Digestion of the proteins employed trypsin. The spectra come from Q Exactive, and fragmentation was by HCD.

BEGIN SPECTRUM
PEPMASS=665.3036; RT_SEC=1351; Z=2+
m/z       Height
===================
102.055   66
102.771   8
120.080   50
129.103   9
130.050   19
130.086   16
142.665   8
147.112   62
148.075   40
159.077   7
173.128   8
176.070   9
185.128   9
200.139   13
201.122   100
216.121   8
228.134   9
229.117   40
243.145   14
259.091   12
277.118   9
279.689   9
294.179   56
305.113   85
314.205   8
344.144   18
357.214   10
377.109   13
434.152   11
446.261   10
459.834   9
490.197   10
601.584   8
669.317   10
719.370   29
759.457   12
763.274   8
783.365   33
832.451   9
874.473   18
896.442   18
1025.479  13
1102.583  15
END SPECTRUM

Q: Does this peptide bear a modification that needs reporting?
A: Reportable modification: yes; formylation on the N-terminus and oxidation on M6.

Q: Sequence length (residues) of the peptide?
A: Residue count: 10.

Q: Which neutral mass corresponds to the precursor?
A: Evaluating 2 × (m/z − 1.00728) gives 1328.593 Da.

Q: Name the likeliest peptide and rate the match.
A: [Formyl]-FEELNM[Oxidation]DLFK
Certainty: 85%
Also possible: anything else, probability 15%

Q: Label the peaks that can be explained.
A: {"102.055": "immonium E", "120.080": "immonium F", "129.103": "y1-H2O", "130.086": "y1-NH3", "147.112": "y1", "148.075": "a1", "176.070": "b1", "200.139": "internal-LN-CO", "201.122": "internal-DL-CO", "228.134": "internal-LN", "229.117": "internal-DL", "259.091": "internal-EE", "277.118": "a2", "294.179": "y2", "305.113": "b2", "377.109": "internal-NM[Oxidation]D", "434.152": "b3", "490.197": "internal-LNM[Oxidation]D", "669.317": "y5", "719.370": "y6-CH4SO", "783.365": "y6", "832.451": "y7-CH4SO", "896.442": "y7", "1025.479": "y8"}

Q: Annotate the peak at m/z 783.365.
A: At m/z 783.365: y6, corresponding to the last 6 residues (NMDLFK), charge 1+.

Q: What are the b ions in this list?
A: b1, b2 and b3.